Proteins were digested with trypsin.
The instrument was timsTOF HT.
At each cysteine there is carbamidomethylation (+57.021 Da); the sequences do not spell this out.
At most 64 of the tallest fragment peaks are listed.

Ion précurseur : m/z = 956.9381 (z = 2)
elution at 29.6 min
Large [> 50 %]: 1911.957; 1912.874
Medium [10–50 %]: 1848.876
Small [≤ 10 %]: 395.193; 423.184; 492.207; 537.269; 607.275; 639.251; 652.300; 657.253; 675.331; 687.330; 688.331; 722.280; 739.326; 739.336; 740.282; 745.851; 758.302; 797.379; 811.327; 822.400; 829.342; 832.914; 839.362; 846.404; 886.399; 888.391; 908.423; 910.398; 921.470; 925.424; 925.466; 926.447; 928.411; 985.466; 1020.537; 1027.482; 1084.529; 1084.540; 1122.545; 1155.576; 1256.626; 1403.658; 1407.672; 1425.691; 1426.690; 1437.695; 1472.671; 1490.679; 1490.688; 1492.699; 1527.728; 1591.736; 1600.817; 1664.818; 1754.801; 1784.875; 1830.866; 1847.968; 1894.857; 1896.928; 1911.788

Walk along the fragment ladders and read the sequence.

Converting the precursor at m/z 956.9381 (2+) to neutral mass gives 1911.862 Da.

y series from the C-terminal end, starting value H2O + H+ (19.018):
y ion 537.269: +518.251 = a gap, left open
y ion 652.300: +115.031 = D
y ion 739.326: +87.026 = S
y ion 886.399: +147.073 = F
y ion 985.466: +99.067 = V
y ion 1084.529: +99.063 = V
y ion 1155.576: +71.047 = A
y ion 1256.626: +101.050 = T
y ion 1403.658: +147.032 = M(+15.99)
y ion 1490.688: +87.030 = S
y ion 1591.736: +101.048 = T
y ion 1754.801: +163.065 = Y
From the last y ion to the whole peptide (MH+): 158.07 = a gap that may be A + S, or G + T (this step gives no order)

b ladder (N-terminus first), start = proton (1.007):
b ion 423.184: +422.177 = a gap, left open
b ion 657.253: +234.069 = a gap that may be M(+15.99) + S (this step gives no order)
b ion 758.302: +101.049 = T
b ion 829.342: +71.040 = A
b ion 928.411: +99.069 = V
b ion 1027.482: +99.071 = V

These singly charged ions give only part of the sequence: <158.07>YTSM(ox)TAVVFSD<518.251>.

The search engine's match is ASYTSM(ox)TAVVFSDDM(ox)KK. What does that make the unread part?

AS weighs 158.069, for the gap of 158.07.
DM(ox)KK weighs 518.252, for the gap of 518.251.
Its calculated mass is 1911.859 Da, and the precursor gives 1911.862.

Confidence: 99%
Ions assigned:
  395.19 a4
  423.18 b4
  492.21 b5-H2O
  537.27 y4
  639.25 b6-H2O
  652.30 y5
  657.25 b6
  675.33 y6-CH4SO
  739.33 y6
  740.28 b7-H2O
  745.85 y13^2+
  758.30 b7
  811.33 b8-H2O
  822.40 y7-CH4SO
  829.34 b8
  886.40 y7
  910.40 b9-H2O
  921.47 y8-CH4SO
  928.41 b9
  985.47 y8
  1020.54 y9-CH4SO
  1027.48 b10
  1084.53 y9
  1155.58 y10
  1256.63 y11
  1403.66 y12
  1426.69 y13-CH4SO
  1472.67 y13-H2O
  1490.69 y13
  1591.74 y14
  1754.80 y15
  1912.87 p